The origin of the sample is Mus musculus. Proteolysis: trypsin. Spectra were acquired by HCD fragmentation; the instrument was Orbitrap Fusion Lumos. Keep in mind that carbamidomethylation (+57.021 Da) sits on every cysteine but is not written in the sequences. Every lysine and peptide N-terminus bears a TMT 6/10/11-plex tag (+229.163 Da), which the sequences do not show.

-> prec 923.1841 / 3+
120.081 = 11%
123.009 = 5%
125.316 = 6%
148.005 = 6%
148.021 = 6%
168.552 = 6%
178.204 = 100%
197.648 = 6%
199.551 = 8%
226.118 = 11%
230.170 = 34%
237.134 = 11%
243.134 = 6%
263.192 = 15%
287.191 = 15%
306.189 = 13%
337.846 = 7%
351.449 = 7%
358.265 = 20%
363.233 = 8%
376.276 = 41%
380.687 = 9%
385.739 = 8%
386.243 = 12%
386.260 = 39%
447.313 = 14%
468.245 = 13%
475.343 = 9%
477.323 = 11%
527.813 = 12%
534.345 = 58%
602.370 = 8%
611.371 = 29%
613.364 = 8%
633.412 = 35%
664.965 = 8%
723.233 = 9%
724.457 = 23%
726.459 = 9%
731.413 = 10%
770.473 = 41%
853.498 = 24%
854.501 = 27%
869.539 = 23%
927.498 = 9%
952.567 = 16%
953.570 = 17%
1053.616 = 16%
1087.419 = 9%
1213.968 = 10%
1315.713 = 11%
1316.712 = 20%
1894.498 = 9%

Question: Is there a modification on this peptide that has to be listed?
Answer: No, none to report.

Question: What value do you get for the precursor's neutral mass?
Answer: Neutral mass = 3 × (m/z − 1.00728) = 2766.530 Da.

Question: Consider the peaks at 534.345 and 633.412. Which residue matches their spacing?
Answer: The gap equals 99.067 and corresponds to valine (V), which has a residue mass of 99.068.

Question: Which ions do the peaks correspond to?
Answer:
  376.276 y1
  447.313 y2
  534.345 y3
  633.412 y4
  770.473 y5
  385.739 y5 2+
  869.539 y6
  287.191 b1
  386.260 b2
  611.371 b4
  724.457 b5
  853.498 b6
  952.567 b7
  1053.616 b8
  1315.713 b10
  358.265 a2
  226.118 internal PQ
  237.134 internal VH
  243.134 internal IE
  468.245 internal PQIE
  120.081 F immonium
  230.170 whole tag
  953.570 b7 13C

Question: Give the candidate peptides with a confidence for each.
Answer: GVPQIEVTFDIDANGIVHVSAK
Certainty: 0.99
Not ruled out: none close